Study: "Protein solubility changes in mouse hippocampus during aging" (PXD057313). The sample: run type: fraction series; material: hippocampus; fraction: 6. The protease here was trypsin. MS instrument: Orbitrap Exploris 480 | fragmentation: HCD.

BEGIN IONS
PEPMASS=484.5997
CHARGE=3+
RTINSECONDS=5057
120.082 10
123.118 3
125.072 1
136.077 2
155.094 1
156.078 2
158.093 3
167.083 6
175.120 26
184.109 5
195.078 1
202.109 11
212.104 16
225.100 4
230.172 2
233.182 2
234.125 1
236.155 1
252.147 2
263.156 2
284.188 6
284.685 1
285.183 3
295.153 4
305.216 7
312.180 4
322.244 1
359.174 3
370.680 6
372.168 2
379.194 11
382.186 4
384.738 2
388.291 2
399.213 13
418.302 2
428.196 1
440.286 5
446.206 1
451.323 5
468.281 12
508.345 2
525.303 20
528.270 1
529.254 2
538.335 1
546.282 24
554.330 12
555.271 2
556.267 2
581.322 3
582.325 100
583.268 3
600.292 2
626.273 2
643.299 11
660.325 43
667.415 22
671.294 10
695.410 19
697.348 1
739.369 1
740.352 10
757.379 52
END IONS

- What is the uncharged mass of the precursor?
  1450.777 Da; that is (m/z − 1.00728) times 3.

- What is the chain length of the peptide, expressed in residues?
  The peptide has 10 residues.

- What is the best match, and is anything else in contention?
  (tmtpro)-YGGIPNFSHR
Confidence: very high
Competing matches: none close

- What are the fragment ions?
  imm. F = 120.082, imm. Y = 136.077, y1-NH3 = 158.093, y1 = 175.120, PN-CO internal = 184.109, PN internal = 212.104, SH internal = 225.100, y2-NH3 = 295.153, cleaved tag = 305.216, y2 = 312.180, PNF internal = 359.174, y6-NH3++ = 370.680, FSH internal = 372.168, y6++ = 379.194, y3-NH3 = 382.186, y3 = 399.213, a1 = 440.286, PNFS internal = 446.206, b1 = 468.281, b2 = 525.303, y4-H2O = 528.270, y4-NH3 = 529.254, y4 = 546.282, a3 = 554.330, b3 = 582.325, PNFSH internal = 583.268, y5-NH3 = 643.299, y5 = 660.325, a4 = 667.415, b4 = 695.410, y6-H2O = 739.369, y6-NH3 = 740.352, y6 = 757.379

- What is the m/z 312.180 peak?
  m/z 312.180: y2, the last 2 residues (HR), charge 1+.

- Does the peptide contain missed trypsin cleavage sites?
  Count: 0.